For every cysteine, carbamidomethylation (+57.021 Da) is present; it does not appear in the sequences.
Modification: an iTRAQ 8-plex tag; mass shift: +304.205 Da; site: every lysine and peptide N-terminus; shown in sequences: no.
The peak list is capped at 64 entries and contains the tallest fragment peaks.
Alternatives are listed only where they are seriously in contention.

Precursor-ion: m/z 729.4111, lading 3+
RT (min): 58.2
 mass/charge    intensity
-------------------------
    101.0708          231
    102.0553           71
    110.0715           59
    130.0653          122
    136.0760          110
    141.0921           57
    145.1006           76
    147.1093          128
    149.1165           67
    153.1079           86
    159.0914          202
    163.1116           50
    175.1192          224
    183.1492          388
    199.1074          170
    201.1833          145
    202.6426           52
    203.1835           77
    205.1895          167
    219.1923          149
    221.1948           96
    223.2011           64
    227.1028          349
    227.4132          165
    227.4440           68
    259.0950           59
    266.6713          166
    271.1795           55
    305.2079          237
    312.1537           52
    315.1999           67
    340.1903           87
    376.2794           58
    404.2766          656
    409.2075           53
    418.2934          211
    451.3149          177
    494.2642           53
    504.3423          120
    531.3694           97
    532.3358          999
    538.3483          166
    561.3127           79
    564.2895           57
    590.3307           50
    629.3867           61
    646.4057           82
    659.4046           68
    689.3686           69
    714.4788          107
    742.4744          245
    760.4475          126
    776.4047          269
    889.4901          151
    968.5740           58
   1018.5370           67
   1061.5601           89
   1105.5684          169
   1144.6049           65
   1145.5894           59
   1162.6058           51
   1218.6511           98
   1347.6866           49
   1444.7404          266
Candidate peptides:
* VQPIPELSELSQSWLR (prob. 99%)
PTMs: only the fixed ones; Calculated monoisotopic mass: 2185.2050 Da; Cleavages seen: 13 of 15; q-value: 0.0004; Precursor neutral mass: 2185.211 Da; Order taken from the database: S13-L15
Annotated peaks: 101.0708 immonium Q | 102.0553 immonium E | 159.0914 immonium W | 175.1192 y1 | 199.1074 internal PE-CO | 227.1028 internal PE | 271.1795 y2-NH3 | 376.2794 a1 | 404.2766 b1 | 504.3423 a2 | 532.3358 b2 | 561.3127 y4 | 629.3867 b3 | 689.3686 y5 | 714.4788 a4 | 742.4744 b4 | 776.4047 y6 | 889.4901 y7 | 968.5740 b6 | 1018.5370 y8 | 1105.5684 y9 | 1218.6511 y10 | 1347.6866 y11 | 1444.7404 y12
Further peaks fit a co-eluting peptide: LLDNWDTLASTLSK, 3+, precursor 729.08. Ions: 451.3149 y1 | 538.3483 y2 | 646.4057 b3 | 760.4475 b4 | 1061.5601 b6 | 1162.6058 b7

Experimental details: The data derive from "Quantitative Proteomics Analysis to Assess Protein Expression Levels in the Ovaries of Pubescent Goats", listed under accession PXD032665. Species of origin: Capra hircus. Conditions of this sample: strain: Anhui white goat; material: ovary; itraq mix: prepubertal and pubertal ovaries. The digesting enzyme was trypsin. What were the spectra measured on? Q Exactive HF.